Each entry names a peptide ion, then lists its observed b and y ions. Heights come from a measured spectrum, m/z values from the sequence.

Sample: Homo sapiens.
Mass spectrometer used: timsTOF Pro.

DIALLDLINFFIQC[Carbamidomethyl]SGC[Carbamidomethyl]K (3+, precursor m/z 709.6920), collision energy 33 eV
300.155 | 42 <b3>; 306.117 | 100 <y5++>; 413.239 | 10 <b4>; 526.324 | 42 <b5>; 611.228 | 60 <y5>; 641.350 | 57 <b6>; 739.286 | 87 <y6>; 754.435 | 26 <b7>;
852.370 | 26 <y7>; 867.519 | 22 <b8>; 999.439 | 34 <y8>; 1146.507 | 20 <y9>; 1260.550 | 21 <y10>

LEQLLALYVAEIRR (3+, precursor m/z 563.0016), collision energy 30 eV
243.134 | 58 <b2>; 371.193 | 44 <b3>; 372.230 | 100 <y6++>; 453.761 | 65 <y7++>; 484.277 | 79 <b4>; 510.303 | 93 <y8++>; 545.822 | 55 <y9++>; 573.347 | 34 <y4>;
602.364 | 29 <y10++>; 644.384 | 7 <y5>; 658.906 | 92 <y11++>; 722.935 | 61 <y12++>; 743.452 | 46 <y6>; 787.457 | 56 <y13++>; 906.516 | 29 <y7>; 1090.637 | 46 <y9>

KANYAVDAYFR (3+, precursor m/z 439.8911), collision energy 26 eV
314.182 | 20 <b3>; 322.187 | 28 <y2>; 477.246 | 23 <b4>; 485.251 | 44 <y3>; 548.283 | 100 <b5>; 556.288 | 91 <y4>; 647.351 | 39 <b6>; 671.315 | 95 <y5>;
762.378 | 6 <b7>; 770.383 | 27 <y6>; 833.415 | 6 <b8>

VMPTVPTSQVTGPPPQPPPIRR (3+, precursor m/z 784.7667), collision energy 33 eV
328.169 | 59 <b3>; 429.217 | 67 <b4>; 606.354 | 53 <y11++>; 638.410 | 50 <y5>; 706.412 | 39 <y13++>; 913.008 | 54 <y17++>; 962.542 | 99 <y18++>; 1013.066 | 100 <y19++>;
1061.592 | 50 <y20++>

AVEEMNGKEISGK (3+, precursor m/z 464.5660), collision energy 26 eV
291.166 | 61 <y3>; 359.708 | 67 <y7++>; 482.250 | 89 <y9++>; 533.293 | 50 <y5>; 611.293 | 100 <y11++>; 660.827 | 92 <y12++>; 718.409 | 16 <y7>; 832.452 | 63 <y8>;
963.493 | 7 <y9>

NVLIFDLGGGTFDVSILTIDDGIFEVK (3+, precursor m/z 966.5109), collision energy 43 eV
246.181 | 31 <y2>; 327.203 | 33 <b3>; 375.224 | 35 <y3>; 440.287 | 100 <b4>; 522.292 | 27 <y4>; 587.355 | 20 <b5>; 625.337 | 44 <y11++>; 635.376 | 43 <y5>;
692.398 | 28 <y6>; 702.382 | 45 <b6>; 815.466 | 44 <b7>; 832.443 | 43 <y15++>; 872.488 | 10 <b8>; 922.452 | 74 <y8>; 929.509 | 26 <b9>; 1035.536 | 49 <y9>;
1136.583 | 25 <y10>; 1229.623 | 33 <y23++>; 1249.667 | 18 <y11>

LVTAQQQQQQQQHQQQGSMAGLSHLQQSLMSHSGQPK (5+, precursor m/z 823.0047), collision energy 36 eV
244.166 | 73 <y2>; 429.246 | 66 <y4>; 513.303 | 89 <b5>; 600.296 | 55 <y11++>; 641.362 | 52 <b6>; 653.337 | 73 <y6>; 664.325 | 44 <y12++>; 720.867 | 100 <y13++>;
740.369 | 73 <y7>; 769.420 | 31 <b7>; 773.890 | 91 <b13++>; 789.396 | 44 <y14++>; 832.912 | 51 <y15++>; 871.409 | 35 <y8>; 1071.525 | 36 <y10>; 1103.525 | 54 <b19++>;
1153.596 | 34 <b10>; 1327.642 | 20 <y12>

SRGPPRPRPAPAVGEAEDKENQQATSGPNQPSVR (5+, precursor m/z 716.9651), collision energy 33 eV
458.272 | 62 <y4>; 698.900 | 43 <b14++>; 700.374 | 100 <y6>; 941.480 | 53 <y9>; 1241.623 | 19 <y12>